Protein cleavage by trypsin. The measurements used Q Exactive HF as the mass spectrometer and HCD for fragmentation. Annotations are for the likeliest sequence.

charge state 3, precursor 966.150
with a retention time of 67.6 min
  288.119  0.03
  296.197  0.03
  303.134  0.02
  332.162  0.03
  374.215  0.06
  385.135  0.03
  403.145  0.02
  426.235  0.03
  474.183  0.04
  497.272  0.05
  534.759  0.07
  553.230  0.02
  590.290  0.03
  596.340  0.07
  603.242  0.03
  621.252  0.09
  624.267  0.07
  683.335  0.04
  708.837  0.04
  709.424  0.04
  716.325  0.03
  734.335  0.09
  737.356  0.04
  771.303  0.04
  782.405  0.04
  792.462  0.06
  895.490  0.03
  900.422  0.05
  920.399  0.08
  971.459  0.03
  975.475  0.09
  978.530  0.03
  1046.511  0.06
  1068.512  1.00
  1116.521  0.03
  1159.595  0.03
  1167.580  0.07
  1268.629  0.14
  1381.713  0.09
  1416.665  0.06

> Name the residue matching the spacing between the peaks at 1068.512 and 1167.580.
A gap of 99.068 fits valine (V), residue mass 99.068.

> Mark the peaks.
[(374.22, "y3"), (590.29, "y5"), (737.36, "y6"), (900.42, "y7"), (971.46, "y8"), (1068.51, "y9"), (534.76, "y9^2+"), (1167.58, "y10"), (1268.63, "y11"), (1381.71, "y12"), (403.15, "b4"), (474.18, "b5"), (621.25, "b6"), (734.34, "b7"), (920.40, "b9"), (1116.52, "b11"), (1416.67, "b14"), (385.14, "b4-18"), (603.24, "b6-18"), (716.33, "b7-18"), (288.12, "internal SEA"), (332.16, "internal PAY"), (426.24, "internal PVTQ"), (497.27, "internal PVTQA"), (596.34, "internal PVTQAV")]

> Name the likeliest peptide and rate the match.
ADSEAFLGEPVTQAVITVPAYFTDAQR
Conf.: 0.99

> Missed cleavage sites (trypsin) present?
Missed sites: 0.

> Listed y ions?
y3, y5, y6, y7, y8, y9, y10, y11 and y12.

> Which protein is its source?
Chaperone protein dnaK1 (dnaK1, Q55154), residues 123 to 149.